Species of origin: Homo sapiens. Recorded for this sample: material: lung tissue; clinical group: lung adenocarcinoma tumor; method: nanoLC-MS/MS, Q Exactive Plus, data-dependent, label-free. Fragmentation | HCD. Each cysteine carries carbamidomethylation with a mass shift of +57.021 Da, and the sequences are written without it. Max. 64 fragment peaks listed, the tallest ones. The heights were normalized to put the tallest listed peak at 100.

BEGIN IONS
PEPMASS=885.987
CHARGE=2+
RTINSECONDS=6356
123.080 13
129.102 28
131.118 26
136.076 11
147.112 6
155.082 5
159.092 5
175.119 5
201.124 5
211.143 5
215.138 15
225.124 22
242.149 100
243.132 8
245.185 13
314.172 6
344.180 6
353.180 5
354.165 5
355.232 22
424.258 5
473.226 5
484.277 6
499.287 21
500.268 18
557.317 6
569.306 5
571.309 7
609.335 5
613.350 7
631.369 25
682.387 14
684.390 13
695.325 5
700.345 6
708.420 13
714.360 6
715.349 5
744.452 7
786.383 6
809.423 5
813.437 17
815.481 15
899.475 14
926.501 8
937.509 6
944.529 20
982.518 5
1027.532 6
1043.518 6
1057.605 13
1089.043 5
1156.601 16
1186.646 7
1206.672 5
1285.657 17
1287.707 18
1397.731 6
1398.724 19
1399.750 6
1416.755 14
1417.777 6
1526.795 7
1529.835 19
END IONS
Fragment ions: 215.138 -> internal-LE-28, 225.124 -> b2-17, 242.149 -> b2, 243.132 -> internal-LE, 245.185 -> y2, 314.172 -> internal-IEA, 344.180 -> internal-LET, 355.232 -> b3, 473.226 -> internal-LETE, 484.277 -> b4, 500.268 -> internal-LKEE, 613.350 -> y5-18, 631.369 -> y5, 714.360 -> b6, 744.452 -> y6, 815.481 -> y7, 944.529 -> y8, 1027.532 -> b9, 1057.605 -> y9, 1186.646 -> y10, 1287.707 -> y11, 1397.731 -> b12, 1398.724 -> y12-18, 1416.755 -> y12, 1526.795 -> b13, 1529.835 -> y13
Match: LQLETEIEALKEELL
Reliability: confident, 99%
Formula: C79H135N17O28
Explained intensity: 54%
Bonds covered: 11 of 14
From protein: Keratin, type I cytoskeletal 18 (KRT18, P05783)
Species: Homo sapiens
Measured neutral mass: 1769.959 Da